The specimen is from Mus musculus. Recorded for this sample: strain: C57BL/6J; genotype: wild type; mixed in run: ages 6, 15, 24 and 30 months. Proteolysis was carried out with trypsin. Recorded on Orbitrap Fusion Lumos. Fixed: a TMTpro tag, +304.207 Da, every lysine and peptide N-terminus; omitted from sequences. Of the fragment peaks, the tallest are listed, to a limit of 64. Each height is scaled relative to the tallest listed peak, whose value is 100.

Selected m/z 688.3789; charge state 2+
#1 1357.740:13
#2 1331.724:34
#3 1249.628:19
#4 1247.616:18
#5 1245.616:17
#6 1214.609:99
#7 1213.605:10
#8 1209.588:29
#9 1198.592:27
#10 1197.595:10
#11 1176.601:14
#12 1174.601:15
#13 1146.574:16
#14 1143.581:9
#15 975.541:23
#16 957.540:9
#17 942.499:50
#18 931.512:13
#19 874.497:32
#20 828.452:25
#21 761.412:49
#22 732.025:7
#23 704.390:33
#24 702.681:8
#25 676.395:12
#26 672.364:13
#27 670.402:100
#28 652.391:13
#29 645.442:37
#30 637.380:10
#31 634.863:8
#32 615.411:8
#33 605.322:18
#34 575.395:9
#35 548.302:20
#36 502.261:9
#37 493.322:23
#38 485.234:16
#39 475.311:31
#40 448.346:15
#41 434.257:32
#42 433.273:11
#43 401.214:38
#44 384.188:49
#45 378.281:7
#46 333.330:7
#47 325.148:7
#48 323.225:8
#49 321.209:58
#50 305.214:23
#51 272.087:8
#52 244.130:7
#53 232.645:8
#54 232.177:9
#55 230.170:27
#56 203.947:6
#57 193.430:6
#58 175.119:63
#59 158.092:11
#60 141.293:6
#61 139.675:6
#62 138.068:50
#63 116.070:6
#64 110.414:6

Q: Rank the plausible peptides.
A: ENGVGITPER - confident, 99%

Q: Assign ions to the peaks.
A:
158.092 → y1-NH3
175.119 → y1
305.214 → cleaved tag
384.188 → y3-NH3
401.214 → y3
434.257 → b1
485.234 → y4-NH3
502.261 → y4
548.302 → b2
605.322 → b3
672.364 → y6
676.395 → a4
704.390 → b4
761.412 → b5
828.452 → y8
874.497 → b6
942.499 → y9
957.540 → b7-H2O
975.541 → b7

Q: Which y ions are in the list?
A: y1, y3, y4, y6, y8 and y9.